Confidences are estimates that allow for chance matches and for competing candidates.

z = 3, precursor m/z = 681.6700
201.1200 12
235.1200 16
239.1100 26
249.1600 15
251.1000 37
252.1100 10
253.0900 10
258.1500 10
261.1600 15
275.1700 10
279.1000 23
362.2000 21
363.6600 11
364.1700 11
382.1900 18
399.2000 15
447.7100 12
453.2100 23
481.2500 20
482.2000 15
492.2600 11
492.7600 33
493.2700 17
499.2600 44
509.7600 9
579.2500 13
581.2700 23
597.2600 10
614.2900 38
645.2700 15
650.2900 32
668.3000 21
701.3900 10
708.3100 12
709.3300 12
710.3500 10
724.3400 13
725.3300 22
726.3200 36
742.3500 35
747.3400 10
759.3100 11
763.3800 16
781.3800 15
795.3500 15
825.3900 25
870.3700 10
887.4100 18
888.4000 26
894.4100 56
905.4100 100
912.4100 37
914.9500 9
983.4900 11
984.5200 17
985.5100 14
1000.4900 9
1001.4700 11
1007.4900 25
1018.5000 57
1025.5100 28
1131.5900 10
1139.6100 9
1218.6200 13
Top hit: FPHTENVSIIYQDHTNK (confidence 99%)
Chemical formula: C91H135N25O29 | Calculated monoisotopic mass: 2041.9858 Da | Matched intensity: 62% | Cleavages seen: 11 of 16 | Organism: Rattus norvegicus | Neutral mass: 2041.988 Da | Termini: one end was not made by the enzyme | Order not fixed by the main ion series: F1-H3, T4-N6, N16-K17
Marked peaks: 235.1200: int. PH; 261.1600: y2; 362.2000: y3; 363.6600: b6²⁺; 364.1700: b3-H2O; 382.1900: b3; 447.7100: b8-H2O²⁺; 453.2100: y7²⁺; 481.2500: y4-H2O; 482.2000: int. HTEN; 499.2600: y4; 509.7600: y8²⁺; 579.2500: int. PHTEN; 597.2600: y5-NH3; 614.2900: y5; 708.3100: b6-H2O; 724.3400: y6-H2O; 725.3300: y6-NH3; 726.3200: b6; 742.3500: y6; 825.3900: b7; 887.4100: y7-H2O; 888.4000: y7-NH3; 894.4100: b8-H2O; 905.4100: y7; 912.4100: b8; 1000.4900: y8-H2O; 1001.4700: y8-NH3; 1007.4900: b9-H2O; 1018.5000: y8; 1025.5100: b9; 1131.5900: y9; 1218.6200: y10

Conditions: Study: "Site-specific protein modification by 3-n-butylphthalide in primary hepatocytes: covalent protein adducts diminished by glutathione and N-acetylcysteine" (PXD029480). Sample organism: Rattus norvegicus. The peptides result from digestion with trypsin. Instrument | Q Exactive HF-X.